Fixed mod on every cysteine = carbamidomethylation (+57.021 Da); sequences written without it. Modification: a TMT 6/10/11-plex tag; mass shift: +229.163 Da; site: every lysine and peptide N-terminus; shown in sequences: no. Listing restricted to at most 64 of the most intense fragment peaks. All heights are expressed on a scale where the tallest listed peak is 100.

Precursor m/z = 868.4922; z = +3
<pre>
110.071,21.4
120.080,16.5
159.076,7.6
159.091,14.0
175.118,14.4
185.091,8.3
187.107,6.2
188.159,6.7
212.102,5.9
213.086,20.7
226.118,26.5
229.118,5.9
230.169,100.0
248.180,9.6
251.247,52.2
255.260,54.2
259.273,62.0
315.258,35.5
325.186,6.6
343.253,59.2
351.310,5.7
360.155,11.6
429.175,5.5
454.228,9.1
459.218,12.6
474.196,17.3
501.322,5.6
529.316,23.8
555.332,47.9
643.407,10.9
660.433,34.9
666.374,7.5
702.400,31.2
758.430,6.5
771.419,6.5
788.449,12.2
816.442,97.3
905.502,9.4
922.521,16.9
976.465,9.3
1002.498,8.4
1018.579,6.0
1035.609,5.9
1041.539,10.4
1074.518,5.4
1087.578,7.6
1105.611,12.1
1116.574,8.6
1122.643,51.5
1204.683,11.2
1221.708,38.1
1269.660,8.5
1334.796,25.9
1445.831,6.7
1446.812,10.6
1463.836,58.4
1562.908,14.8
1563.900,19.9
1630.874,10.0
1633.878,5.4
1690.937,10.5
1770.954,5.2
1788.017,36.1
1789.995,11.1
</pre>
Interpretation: LPDFNPQVELVSLFDQKR [very high, 99%]
Mods: only the fixed ones; Theoretical neutral mass: 2602.4525 Da; Explained intensity: 70%; Cleavages seen: 13 of 17; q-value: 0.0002; Precursor neutral mass: 2602.455 Da
Annotation:
imm F	120.080
y1	175.118
int. PD-CO	185.091
int. VS	187.107
int. NP	212.102
int. PD	213.086
int. PQ	226.118
int. VE	229.118
tag ion	230.169
a1	315.258
int. PQV	325.186
b1	343.253
int. PDF	360.155
int. PQVE	454.228
int. PDFN	474.196
b3	555.332
y3-NH3	643.407
y3	660.433
b4	702.400
y4-NH3	758.430
a5	788.449
b5	816.442
y5-NH3	905.502
y5	922.521
y6-NH3	1018.579
y6	1035.609
y7-NH3	1105.611
y7	1122.643
y8-NH3	1204.683
y8	1221.708
b9	1269.660
y9	1334.796
y10-H2O	1445.831
y10-NH3	1446.812
y10	1463.836
y11	1562.908
y11 isotope	1563.900
y13	1788.017

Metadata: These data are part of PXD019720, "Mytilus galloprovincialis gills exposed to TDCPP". Species sampled: Mytilus galloprovincialis. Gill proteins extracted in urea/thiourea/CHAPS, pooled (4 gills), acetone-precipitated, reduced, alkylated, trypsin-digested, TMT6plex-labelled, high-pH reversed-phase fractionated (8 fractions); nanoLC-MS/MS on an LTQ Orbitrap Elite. Protease used: trypsin. What were the spectra measured on? LTQ Orbitrap Elite.